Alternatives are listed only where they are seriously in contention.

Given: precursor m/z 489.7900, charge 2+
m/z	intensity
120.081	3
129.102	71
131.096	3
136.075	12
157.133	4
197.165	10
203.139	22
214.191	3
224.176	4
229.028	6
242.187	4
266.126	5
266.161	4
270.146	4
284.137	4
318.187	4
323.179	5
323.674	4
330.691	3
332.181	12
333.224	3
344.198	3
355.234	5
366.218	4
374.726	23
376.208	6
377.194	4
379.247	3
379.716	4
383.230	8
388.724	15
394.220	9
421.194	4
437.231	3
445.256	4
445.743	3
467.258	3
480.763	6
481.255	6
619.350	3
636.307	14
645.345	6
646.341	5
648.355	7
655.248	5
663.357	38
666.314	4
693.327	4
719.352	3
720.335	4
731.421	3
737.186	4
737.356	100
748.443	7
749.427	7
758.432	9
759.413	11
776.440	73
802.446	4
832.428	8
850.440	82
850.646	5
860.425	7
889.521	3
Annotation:
* 203.14 = y2
* 266.16 = b2
* 394.22 = b3
* 663.36 = b6
* 332.18 = b6^2
* 776.44 = b7
* 388.72 = b7^2
* 889.52 = b8
* 376.21 = b3-H2O
* 377.19 = b3-NH3
* 645.35 = b6-H2O
* 323.18 = b6-H2O^2
* 758.43 = b7-H2O
* 759.41 = b7-NH3
* 379.72 = b7-H2O^2
* 748.44 = a7
* 270.15 = internal-PTA
* 383.23 = internal-PTAI
Match: KHQPTAIIA - 0.99
Modified residues: none
Bond coverage: 5 of 8
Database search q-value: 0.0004

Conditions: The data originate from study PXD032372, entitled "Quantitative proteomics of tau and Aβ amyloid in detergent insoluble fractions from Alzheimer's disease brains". Source organism: Homo sapiens. The sample: material: frontal cortex; clinical group: Alzheimer's disease. Proteolysis: Lys-N. Instrument and fragmentation method: Orbitrap Eclipse, HCD.